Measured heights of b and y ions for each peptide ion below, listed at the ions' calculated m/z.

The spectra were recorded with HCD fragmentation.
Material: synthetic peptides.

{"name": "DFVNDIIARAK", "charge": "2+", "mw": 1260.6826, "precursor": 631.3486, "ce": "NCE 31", "mz": [147.1128,263.1026,362.1711,445.2881,450.7667,500.3009,558.3722,573.8351,671.4563,786.4832,900.5261,999.5945], "intensity": [77.3,100.0,15.3,22.6,24.7,54.4,47.6,14.2,24.1,34.2,79.1,22.5], "ion": ["y1","b2","b3","y4","y8 2+","y9 2+","y5","y10 2+","y6","y7","y8","y9"]}

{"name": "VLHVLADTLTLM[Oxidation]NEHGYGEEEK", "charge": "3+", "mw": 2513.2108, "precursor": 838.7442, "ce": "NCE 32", "mz": [147.1128,213.1598,276.1554,350.2187,405.1980,449.2871,474.7065,532.3110,562.3712,591.2620,633.4083,726.3090,748.4352,754.3254,776.8328,811.3469,849.4828,883.8987,941.4122,948.4058,976.9307,1033.4728,1077.4484,1083.0070,1151.5365,1191.4912,1338.5266,1451.6107,1552.6584,1665.7424], "intensity": [12.5,6.9,9.8,100.0,5.8,25.2,6.9,3.4,9.1,10.2,4.0,2.8,6.3,7.0,4.2,25.3,7.4,4.8,5.2,17.6,9.0,17.1,7.0,8.8,2.8,11.2,7.3,4.1,7.1,2.5], "ion": ["y1","b2","y2","b3","y3","b4","y8 2+","b10 2+","b5","y5","b6","y12 2+","b7","y6","y13 2+","y7","b8","y15 2+","y16 2+","y8","y17 2+","y18 2+","y9","y19 2+","y20 2+","y10","y11","y12","y13","y14"]}

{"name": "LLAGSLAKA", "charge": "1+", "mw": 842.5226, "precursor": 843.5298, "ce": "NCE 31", "mz": [218.1499,227.1754,289.1870,298.2125,402.2711,442.2660,546.3246,555.3501,617.3617,626.3872,730.4457,754.4822], "intensity": [53.0,41.5,35.5,21.8,44.6,100.0,42.0,49.4,86.5,53.2,22.1,22.5], "ion": ["y2","b2","y3","b3","y4","b5","y6","b6","y7","b7","y8","b8"]}

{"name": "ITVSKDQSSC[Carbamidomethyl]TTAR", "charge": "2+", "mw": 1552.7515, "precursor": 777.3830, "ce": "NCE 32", "mz": [175.1190,215.1390,314.2074,347.2037,401.2395,448.2514,577.2670,608.2820,620.7830,644.3614,654.8087,670.3171,695.3141,720.8410,772.4199,782.3461,910.4047,1025.4316,1153.5266,1240.5586,1339.6271], "intensity": [10.6,27.5,3.3,4.9,7.8,5.0,22.6,7.1,65.3,9.9,3.5,41.4,15.3,41.2,2.7,36.9,42.3,100.0,26.3,51.9,15.2], "ion": ["y1","b2","b3","y3","b4","y4","y10 2+","y5","y11 2+","b6","b12 2+","y12 2+","y6","y13 2+","b7","y7","y8","y9","y10","y11","y12"]}

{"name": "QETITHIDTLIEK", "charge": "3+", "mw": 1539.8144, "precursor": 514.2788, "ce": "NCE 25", "mz": [147.1128,258.1085,276.1554,355.6770,389.2395,416.2448,484.7742,535.2980,591.8401,603.3712,642.3639,706.8852,718.3981,831.4822,968.5411,1069.5887], "intensity": [6.6,5.1,5.7,3.0,4.9,1.1,17.5,100.0,34.8,6.3,66.5,9.3,16.3,16.4,2.3,2.1], "ion": ["y1","b2","y2","b6 2+","y3","y7 2+","y8 2+","y9 2+","y10 2+","y5","y11 2+","y12 2+","y6","y7","y8","y9"]}

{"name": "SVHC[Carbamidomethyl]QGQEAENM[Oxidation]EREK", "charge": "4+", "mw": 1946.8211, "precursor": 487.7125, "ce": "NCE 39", "mz": [147.1128,187.1077,276.1554,324.1666,335.1423,354.6709,411.6924,432.2565,476.2137,484.1973,511.7322,561.2991,576.2535,612.2559,669.2773,708.3345,797.3359,822.3774,951.4200,1022.4572], "intensity": [37.9,17.6,12.6,100.0,65.4,8.9,48.5,58.9,28.7,38.3,58.7,65.5,23.8,29.5,39.4,34.7,10.2,52.1,21.4,10.4], "ion": ["y1","b2","y2","b3","b6 2+","y5 2+","y6 2+","y3","y7 2+","b4","y8 2+","y4","y9 2+","b5","b6","y5","b7","y6","y7","y8"]}

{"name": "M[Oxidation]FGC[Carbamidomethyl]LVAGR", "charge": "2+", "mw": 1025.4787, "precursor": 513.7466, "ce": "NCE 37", "mz": [175.1190,232.1404,295.1111,303.1775,338.1840,352.1326,402.2459,512.1632,515.3300,675.3607,732.3821,879.4506], "intensity": [16.3,12.5,18.5,36.3,2.8,7.9,44.7,2.6,32.6,34.0,100.0,24.8], "ion": ["y1","y2","b2","y3","y6 2+","b3","y4","b4","y5","y6","y7","y8"]}

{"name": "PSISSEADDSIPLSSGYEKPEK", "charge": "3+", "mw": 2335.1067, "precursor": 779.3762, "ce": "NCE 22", "mz": [147.1128,185.0921,298.1761,373.2082,385.2082,469.2349,472.2402,501.3031,512.7509,601.2828,617.8193,672.3199,674.3614,717.8774,775.3909,787.3469,832.9043,850.4305,868.4229,902.3738,932.9442,937.4625,976.4602,989.4058,1019.9762,1024.4945,1076.5182,1102.4899,1120.0343,1137.5786,1234.6313], "intensity": [2.2,17.0,18.2,10.8,10.6,1.9,2.9,5.3,7.5,7.1,100.0,4.6,2.1,4.6,5.5,6.2,5.6,6.6,12.9,4.9,8.8,7.1,18.9,15.9,37.5,11.0,18.9,17.0,12.8,3.4,37.1], "ion": ["y1","b2","b3","y3","b4","y8 2+","b5","y4","y9 2+","b6","y11 2+","b7","y12 2+","y13 2+","y14 2+","b8","y15 2+","y7","y16 2+","b9","y17 2+","y8","y18 2+","b10","y19 2+","y9","y20 2+","b11","y21 2+","y10","y11"]}

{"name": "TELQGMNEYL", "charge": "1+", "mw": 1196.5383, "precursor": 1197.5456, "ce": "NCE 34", "mz": [231.0975,295.1652,344.1816,472.2402,529.2617,660.3021,903.3876], "intensity": [100.0,14.9,32.1,12.0,12.3,11.4,16.7], "ion": ["b2","y2","b3","b4","b5","b6","b8"]}

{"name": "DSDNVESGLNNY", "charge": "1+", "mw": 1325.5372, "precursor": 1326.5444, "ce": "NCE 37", "mz": [182.0812,203.0663,296.1241,318.0932,432.1361,531.2045], "intensity": [6.6,72.0,11.4,52.4,100.0,77.6], "ion": ["y1","b2","y2","b3","b4","b5"]}